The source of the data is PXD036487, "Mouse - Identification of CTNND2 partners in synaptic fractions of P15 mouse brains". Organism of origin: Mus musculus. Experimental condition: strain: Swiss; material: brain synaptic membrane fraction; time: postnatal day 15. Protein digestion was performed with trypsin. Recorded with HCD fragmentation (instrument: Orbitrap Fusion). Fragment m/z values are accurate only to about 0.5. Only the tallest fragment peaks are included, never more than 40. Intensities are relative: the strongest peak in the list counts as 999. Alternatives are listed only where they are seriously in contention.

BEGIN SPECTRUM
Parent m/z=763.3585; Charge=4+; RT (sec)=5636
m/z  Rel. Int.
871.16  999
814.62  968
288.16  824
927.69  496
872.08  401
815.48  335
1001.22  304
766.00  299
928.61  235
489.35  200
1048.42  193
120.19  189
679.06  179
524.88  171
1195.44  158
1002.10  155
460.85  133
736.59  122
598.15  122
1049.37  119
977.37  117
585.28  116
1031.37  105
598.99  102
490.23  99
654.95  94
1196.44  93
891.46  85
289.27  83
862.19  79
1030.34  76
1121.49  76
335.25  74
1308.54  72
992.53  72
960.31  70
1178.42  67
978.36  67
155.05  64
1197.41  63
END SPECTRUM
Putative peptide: QMEVCEVCGAFLIVGDAQSRVDDHLMGK 0.90
Mods: none; Formula: C128H208N36O42S4; Theoretical neutral mass: 3049.4130 Da; Mass error: -2.6 ppm; Cleavages seen: 8 of 27; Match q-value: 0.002; Species: Mus musculus; Precursor neutral mass: 3049.405 Da; Residues whose order the peaks leave open: Q1-A10, V14-G15, A17-D23, H24-L25, M26-K28
Identified fragments: y16^2+ 871.16, y15^2+ 814.62, y17^2+ 927.69, y18^2+ 1001.22, imm(F) 120.19, y12^2+ 679.06, y13^2+ 736.59, y5 585.28, y16-H2O^2+ 862.19, y3 335.25